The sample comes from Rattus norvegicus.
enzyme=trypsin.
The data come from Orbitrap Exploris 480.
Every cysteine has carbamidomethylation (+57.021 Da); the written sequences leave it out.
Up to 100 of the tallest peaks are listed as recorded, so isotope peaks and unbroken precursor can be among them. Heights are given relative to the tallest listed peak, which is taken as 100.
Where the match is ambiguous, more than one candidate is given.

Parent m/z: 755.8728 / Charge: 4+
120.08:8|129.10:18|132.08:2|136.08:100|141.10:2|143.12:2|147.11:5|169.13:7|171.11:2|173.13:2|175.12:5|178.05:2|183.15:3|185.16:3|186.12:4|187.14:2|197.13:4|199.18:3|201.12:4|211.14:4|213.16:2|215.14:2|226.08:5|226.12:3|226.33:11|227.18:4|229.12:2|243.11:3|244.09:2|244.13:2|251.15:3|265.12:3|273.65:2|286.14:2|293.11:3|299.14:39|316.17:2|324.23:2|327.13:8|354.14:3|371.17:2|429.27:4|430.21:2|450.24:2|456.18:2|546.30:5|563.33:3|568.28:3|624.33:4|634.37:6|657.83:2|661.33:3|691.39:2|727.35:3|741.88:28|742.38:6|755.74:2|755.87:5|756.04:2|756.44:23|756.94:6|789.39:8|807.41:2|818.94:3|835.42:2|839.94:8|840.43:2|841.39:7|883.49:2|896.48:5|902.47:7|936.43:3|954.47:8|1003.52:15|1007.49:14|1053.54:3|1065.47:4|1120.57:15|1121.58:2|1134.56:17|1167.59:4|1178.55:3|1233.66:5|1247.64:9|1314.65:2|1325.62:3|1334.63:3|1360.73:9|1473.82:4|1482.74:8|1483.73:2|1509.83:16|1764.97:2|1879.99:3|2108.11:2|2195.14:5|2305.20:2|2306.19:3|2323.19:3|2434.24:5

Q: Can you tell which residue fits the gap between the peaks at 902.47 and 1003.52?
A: The gap is 101.05, which matches threonine (T), residue mass 101.05.

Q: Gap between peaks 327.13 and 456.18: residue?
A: The spacing of 129.05 matches glutamate (E), whose residue mass is 129.04.

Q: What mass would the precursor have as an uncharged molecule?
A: 3019.462 Da, the result of (m/z minus 1.00728) times 4.

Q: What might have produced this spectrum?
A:
1. YYENQQSDLDKYIILMTLQDRNEK	99%

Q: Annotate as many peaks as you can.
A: 129.10 = y1-H2O, 136.08 = Imm-Y, 147.11 = y1, 187.14 = int. TL-CO, 197.13 = int. TL-H2O, 199.18 = int. II-CO, 201.12 = int. DL-CO, 215.14 = int. TL, 226.08 = int. EN-H2O, 227.18 = int. II, 229.12 = int. DL, 243.11 = int. NQ, 244.09 = int. EN, 244.13 = int. DK, 265.12 = int. YE-CO, 273.65 = y4 2+, 293.11 = int. YE, 299.14 = a2, 327.13 = b2, 371.17 = int. NQQ, 456.18 = b3, 546.30 = y4, 624.33 = y10 2+, 661.33 = y5, 789.39 = y6, 818.94 = y13 2+, 902.47 = y7, 1003.52 = y8, 1007.49 = parent 3+, 1134.56 = y9, 1247.64 = y10, 1360.73 = y11, 1473.82 = y12, 1764.97 = y14, 1879.99 = y15, 2108.11 = y17, 2195.14 = y18, 2305.20 = y19-H2O, 2306.19 = y19-H2O isotope, 2323.19 = y19, 2434.24 = y20-NH3

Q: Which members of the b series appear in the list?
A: b2 and b3.